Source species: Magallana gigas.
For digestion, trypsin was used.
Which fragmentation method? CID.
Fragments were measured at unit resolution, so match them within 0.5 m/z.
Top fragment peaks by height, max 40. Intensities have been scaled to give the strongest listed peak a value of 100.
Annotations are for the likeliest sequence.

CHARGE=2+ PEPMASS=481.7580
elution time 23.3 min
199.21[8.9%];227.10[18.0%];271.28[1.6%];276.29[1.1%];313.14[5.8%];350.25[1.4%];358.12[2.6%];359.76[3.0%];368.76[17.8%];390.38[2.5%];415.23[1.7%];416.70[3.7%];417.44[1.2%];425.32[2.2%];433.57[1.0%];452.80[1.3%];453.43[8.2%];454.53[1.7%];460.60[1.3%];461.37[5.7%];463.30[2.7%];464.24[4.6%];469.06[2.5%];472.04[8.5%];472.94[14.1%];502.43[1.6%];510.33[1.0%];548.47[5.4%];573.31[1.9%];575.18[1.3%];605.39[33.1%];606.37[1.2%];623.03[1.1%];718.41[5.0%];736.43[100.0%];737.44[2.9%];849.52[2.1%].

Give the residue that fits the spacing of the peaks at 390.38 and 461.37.
Gap of 70.99 observed, consistent with residue mass 71.04 for alanine (A).

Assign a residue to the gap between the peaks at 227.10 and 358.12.
Delta = 131.02; match: methionine (M) (residue mass 131.04).

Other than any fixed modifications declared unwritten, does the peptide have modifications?
No reportable modification.

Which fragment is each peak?
390.38	y3
461.37	y4
548.47	y5
605.39	y6
736.43	y7
368.76	y7++
849.52	y8
425.32	y8++
227.10	b2
358.12	b3
718.41	y7-H2O
359.76	y7-H2O++
199.21	a2
472.94	prec-H2O++
606.37	y6 M+1
737.44	y7 M+1

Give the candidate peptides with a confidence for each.
ILMGSANTR, almost certain, 99%

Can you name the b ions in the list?
b2 and b3.

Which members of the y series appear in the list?
y3, y4, y5, y6, y7 and y8.

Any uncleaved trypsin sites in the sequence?
Count: 0.